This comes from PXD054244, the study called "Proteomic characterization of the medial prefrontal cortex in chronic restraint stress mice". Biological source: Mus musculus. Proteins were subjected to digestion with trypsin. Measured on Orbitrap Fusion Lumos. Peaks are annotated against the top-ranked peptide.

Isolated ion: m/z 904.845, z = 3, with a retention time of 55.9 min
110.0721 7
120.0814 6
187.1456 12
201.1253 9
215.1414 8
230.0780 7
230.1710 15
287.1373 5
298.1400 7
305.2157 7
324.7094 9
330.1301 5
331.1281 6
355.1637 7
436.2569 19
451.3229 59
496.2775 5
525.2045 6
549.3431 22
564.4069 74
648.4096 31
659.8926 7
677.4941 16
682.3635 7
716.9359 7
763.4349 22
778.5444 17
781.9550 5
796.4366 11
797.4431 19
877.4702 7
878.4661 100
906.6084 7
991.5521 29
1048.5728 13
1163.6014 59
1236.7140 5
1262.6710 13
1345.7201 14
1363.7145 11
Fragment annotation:
187.1456 int TI-CO
201.1253 int VT
215.1414 int TI
230.0780 int ND
305.2157 whole tag
330.1301 int VDD
331.1281 int TND
436.2569 b1
451.3229 y1
549.3431 b2
564.4069 y2
648.4096 b3
677.4941 y3
763.4349 b4
778.5444 y4
878.4661 b5
906.6084 y6
991.5521 b6
1048.5728 b7
1163.6014 b8
1236.7140 y9
1262.6710 b9
1345.7201 b10-H2O
1363.7145 b10
Rank 1: [TMTpro]-MLVDDIGDVTITNDGATILK[TMTpro]
Match confidence: 99%
Explained intensity: 81%
Backbone bonds with an ion: 16 of 19
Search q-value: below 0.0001
Protein match: T-complex protein 1 subunit alpha (Tcp1, P11983)
Protein positions: 44-63
Neutral mass: 2711.513 Da
Residues whose order the peaks leave open: T12-D14, G15-A16